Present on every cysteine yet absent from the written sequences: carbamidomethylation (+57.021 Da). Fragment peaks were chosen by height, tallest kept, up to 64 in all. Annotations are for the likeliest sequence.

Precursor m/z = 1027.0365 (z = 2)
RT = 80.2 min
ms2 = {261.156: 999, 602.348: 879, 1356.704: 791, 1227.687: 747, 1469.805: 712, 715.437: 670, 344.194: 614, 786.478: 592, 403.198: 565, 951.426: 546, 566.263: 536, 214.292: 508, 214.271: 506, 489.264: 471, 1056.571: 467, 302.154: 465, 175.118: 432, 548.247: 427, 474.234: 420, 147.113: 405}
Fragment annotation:
y1	147.113
y2	261.156
y4	489.264
y5	602.348
y6	715.437
y7	786.478
y12	1227.687
y13	1356.704
y14	1469.805
b3-H2O	302.154
b4-H2O	403.198
b5-H2O	566.263
Possible sequences:
  ATFTYLEGNAQAALLDLNK	confident
Chemical formula: C92H145N23O30
Monoisotopic mass: 2052.0528 Da
Matched intensity: 67%
Backbone bonds with an ion: 9 of 18
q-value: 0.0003
Protein: Uncharacterized protein (ASPBRDRAFT_134507, A0A1L9U8C5)
Organism: Aspergillus brasiliensis
Observed mass: 2052.058 Da

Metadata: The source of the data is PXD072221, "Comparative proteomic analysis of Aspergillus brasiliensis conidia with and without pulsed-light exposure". The sample was taken from Aspergillus brasiliensis CBS 101740. The sample: strain: CBS 101740; material: conidia; treatment: untreated control; dose: 0 J/cm2. Enzyme: trypsin. The mass spectrometer was Q Exactive HF.